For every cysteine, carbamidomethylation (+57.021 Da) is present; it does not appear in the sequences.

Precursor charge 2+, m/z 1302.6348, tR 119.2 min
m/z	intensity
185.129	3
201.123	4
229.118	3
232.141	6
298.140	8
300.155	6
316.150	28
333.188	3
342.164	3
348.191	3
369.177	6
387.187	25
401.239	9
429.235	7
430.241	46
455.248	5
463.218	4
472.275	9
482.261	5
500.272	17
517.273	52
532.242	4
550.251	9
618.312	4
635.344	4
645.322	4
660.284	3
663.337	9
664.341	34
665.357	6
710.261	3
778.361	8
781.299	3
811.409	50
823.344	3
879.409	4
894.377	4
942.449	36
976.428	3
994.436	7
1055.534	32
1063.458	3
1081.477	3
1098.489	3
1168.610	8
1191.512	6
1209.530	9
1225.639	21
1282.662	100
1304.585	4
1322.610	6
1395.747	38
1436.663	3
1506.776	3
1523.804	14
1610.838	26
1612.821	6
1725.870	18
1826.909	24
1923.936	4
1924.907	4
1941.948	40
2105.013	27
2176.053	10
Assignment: LSDLAYDTDSQIGGLLMFFSPTGR (99%)
Modifications: none | Formula: C116H178N28O38S | Calculated monoisotopic mass: 2603.2578 Da | Bonds covered: 21 of 23 | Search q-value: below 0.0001 | Residues whose order the peaks leave open: L1-S2, G23-R24
Interpreted peaks:
int. LA: 185.13
b2: 201.12
int. DL: 229.12
y2: 232.14
b3-H2O: 298.14
int. DLA: 300.16
b3: 316.15
y3: 333.19
int. LAY: 348.19
int. SDLA: 387.19
a4: 401.24
b4: 429.24
y4: 430.24
int. DLAY: 463.22
a5: 472.28
b5-H2O: 482.26
b5: 500.27
y5: 517.27
a6: 635.34
b6-H2O: 645.32
b6: 663.34
y6: 664.34
b7: 778.36
y7: 811.41
b8: 879.41
y8: 942.45
b9-H2O: 976.43
b9: 994.44
y9: 1055.53
b10-H2O: 1063.46
b10: 1081.48
y10: 1168.61
b11-H2O: 1191.51
b11: 1209.53
y11: 1225.64
y12: 1282.66
b12: 1322.61
y13: 1395.75
b14: 1436.66
y14-NH3: 1506.78
y14: 1523.80
y15: 1610.84
y16: 1725.87
y17: 1826.91
y18-NH3: 1924.91
y18: 1941.95
y19: 2105.01
y20: 2176.05

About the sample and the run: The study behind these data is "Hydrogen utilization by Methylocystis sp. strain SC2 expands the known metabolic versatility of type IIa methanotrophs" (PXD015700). The biological source of the sample is Methylocystis hydrogenophila. Sample conditions: strain: SC2; material: cells. Digestion protease: trypsin. Tandem mass spectra were obtained on Q Exactive.